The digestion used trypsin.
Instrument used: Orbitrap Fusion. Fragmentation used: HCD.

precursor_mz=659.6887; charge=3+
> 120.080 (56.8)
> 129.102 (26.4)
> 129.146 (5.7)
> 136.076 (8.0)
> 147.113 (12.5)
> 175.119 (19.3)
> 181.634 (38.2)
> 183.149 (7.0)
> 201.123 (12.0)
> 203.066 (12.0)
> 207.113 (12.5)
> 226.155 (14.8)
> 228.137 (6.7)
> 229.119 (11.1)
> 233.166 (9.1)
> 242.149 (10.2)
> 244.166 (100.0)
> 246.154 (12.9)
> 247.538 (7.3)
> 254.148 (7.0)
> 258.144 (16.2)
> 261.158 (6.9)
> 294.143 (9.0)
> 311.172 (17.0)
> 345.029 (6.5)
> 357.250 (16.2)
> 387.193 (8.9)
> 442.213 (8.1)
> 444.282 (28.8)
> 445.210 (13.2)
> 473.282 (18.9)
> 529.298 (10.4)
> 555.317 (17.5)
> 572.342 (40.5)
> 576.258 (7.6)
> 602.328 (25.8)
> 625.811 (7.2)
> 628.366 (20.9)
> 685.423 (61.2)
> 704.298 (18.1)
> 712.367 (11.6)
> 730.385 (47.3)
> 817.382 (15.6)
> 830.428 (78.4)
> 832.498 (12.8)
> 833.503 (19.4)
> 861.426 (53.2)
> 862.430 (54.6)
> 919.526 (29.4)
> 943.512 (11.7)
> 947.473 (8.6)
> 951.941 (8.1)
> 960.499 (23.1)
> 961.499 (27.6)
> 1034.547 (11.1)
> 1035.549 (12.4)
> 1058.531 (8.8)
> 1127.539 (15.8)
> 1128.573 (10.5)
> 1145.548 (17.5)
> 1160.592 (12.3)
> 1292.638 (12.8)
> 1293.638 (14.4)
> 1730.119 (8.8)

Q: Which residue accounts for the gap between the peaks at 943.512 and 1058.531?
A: Measured gap 115.019 versus residue mass 115.027: a match to aspartate (D).

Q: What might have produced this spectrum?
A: KLTEGVSDLDSFLQSLPK
ID confidence: 0.99

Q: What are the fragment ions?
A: 244.166 y2 | 830.428 b8 | 685.423 y6 | 120.080 imm F | 572.342 y5 | 919.526 y8 | 444.282 y4 | 129.102 y1-H2O | 628.366 b6 | 555.317 y5-NH3 | 357.250 y3 | 226.155 y2-H2O | 1293.638 b12 iso1 | 832.498 y7 | 1292.638 b12 | 147.113 y1 | 1035.549 y9 iso1 | 203.066 int. SD | 201.123 int. SL | 943.512 b9 | 1034.547 y9 | 229.119 int. DL | 529.298 b5 | 242.149 int. LQ | 233.166 int. FL-CO | 1058.531 b10 | 261.158 int. FL

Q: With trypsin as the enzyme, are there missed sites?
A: 1 in total, after K1.

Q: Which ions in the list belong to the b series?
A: b5, b6, b8, b9, b10 and b12.